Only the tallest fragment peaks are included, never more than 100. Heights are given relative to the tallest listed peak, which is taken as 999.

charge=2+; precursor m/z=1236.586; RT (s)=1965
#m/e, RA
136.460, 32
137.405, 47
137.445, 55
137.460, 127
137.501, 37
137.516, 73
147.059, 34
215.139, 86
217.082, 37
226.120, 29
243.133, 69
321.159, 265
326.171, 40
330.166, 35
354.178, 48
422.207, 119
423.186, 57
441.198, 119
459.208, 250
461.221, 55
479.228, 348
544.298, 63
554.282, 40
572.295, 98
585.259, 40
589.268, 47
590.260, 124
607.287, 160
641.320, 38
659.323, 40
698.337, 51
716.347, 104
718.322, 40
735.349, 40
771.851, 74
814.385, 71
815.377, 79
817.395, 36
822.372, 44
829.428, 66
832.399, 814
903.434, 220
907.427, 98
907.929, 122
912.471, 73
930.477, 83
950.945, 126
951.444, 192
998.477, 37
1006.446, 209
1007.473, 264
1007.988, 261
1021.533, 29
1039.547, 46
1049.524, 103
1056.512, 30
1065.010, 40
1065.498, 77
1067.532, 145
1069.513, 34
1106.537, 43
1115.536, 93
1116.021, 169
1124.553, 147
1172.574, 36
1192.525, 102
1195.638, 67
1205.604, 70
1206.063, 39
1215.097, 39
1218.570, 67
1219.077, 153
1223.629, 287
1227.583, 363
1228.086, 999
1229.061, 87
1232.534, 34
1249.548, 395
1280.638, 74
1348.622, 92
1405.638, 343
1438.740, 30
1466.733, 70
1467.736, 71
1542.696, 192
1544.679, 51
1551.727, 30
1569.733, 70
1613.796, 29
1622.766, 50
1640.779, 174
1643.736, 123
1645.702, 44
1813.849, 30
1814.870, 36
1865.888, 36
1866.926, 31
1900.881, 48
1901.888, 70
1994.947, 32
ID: EITDISGLTHGVGWCAPQQGTC(pam)K
Chance of being right: 0.75
Peak assignments: prec-H2O^2+ isotope 1228.086, y7 832.399, y11 1249.548, prec-H2O^2+ 1227.583, y4 479.228, y13 1405.638, b12 1223.629, y2 321.159, b4 459.208, y8 903.434, y9 1006.446, y18^2+ isotope 951.444, y14 1542.696, b16 1640.779, y5 607.287, b11 1124.553, b10 1067.532, y18^2+ 950.945, y5-NH3 590.260, y15 1643.736, y17^2+ isotope 907.929, y3 422.207, b4-H2O 441.198, b7 716.347, b10-H2O 1049.524, y10 1192.525, b5 572.295, y17^2+ 907.427, y12 1348.622, a2 215.139, b9 930.477, y7-NH3 815.377, b13 1280.638, y14^2+ 771.851, b9-H2O 912.471, y7-H2O 814.385, b14 isotope 1467.736, b15 1569.733, y18 isotope 1901.888, b14 1466.733, b2 243.133, a12 1195.638, b8 829.428, a5 544.298, y4-H2O 461.221, b7-H2O 698.337, b16-H2O 1622.766, y18 1900.881, int. PQQ 354.178, a10 1039.547, y15^2+ 822.372, b11-H2O 1106.537, b5-H2O 554.282, b6 659.323, y6 735.349, b3-H2O 326.171, y6-NH3 718.322, b6-H2O 641.320, y19-H2O^2+ 998.477, int. TD 217.082, b18 1865.888, int. ITD 330.166, b15-H2O 1551.727, a14 1438.740, y17 1813.849, int. PQ 226.120

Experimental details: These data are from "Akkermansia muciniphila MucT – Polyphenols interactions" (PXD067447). The sample was sourced from Akkermansia muciniphila ATCC BAA-835. Recorded for this sample: strain: MucT (ATCC BAA-835); material: cells; medium: basal medium; treatment: vehicle control; time: 12 h. Protease used: trypsin. The measurements used Orbitrap Exploris 480 as the mass spectrometer and HCD for fragmentation.